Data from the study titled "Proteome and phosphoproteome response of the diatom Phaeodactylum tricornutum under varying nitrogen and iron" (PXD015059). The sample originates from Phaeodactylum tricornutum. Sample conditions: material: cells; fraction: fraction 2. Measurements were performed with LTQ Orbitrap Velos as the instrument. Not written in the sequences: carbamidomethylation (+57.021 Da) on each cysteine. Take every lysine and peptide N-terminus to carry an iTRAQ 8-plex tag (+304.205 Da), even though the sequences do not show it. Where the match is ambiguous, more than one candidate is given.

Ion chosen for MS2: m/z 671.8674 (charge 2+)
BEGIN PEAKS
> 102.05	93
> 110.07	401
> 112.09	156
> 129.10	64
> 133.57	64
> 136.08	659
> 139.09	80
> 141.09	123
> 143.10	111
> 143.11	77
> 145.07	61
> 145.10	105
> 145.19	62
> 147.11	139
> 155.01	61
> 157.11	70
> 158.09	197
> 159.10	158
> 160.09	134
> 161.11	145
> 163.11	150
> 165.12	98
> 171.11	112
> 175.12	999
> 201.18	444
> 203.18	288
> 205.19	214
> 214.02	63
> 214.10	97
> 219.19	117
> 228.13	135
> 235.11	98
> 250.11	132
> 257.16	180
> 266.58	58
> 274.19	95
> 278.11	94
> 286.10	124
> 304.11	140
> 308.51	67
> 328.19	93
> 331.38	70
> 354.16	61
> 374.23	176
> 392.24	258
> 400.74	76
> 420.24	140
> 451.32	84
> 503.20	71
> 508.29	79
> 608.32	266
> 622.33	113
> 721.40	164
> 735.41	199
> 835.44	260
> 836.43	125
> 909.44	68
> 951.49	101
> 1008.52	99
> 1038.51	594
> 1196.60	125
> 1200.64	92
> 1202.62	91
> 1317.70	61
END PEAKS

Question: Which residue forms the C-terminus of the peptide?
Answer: Arginine (R).

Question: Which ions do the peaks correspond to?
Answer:
y1 175.12
y2 274.19
y4 508.29
y5 622.33
y6 735.41
y8 951.49
b1 392.24
b3 608.32
b4 721.40
b5 835.44
y1-18 157.11
y1-17 158.09
y2-17 257.16
y3-17 328.19
imm E 102.05
imm R-17 112.09
imm Y 136.08
b5 13C 836.43

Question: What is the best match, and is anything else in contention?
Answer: SSELNYAVR
Confidence: confident, 99%

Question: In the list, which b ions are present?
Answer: b1, b3, b4 and b5.

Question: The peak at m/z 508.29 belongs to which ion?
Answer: Ion y4 is the peak at m/z 508.29: the last 4 residues (YAVR), charge 1+.

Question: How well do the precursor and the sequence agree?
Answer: Since the calculated m/z is 671.8670, the error works out to +0.5 ppm.

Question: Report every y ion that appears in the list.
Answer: y1, y2, y4, y5, y6 and y8.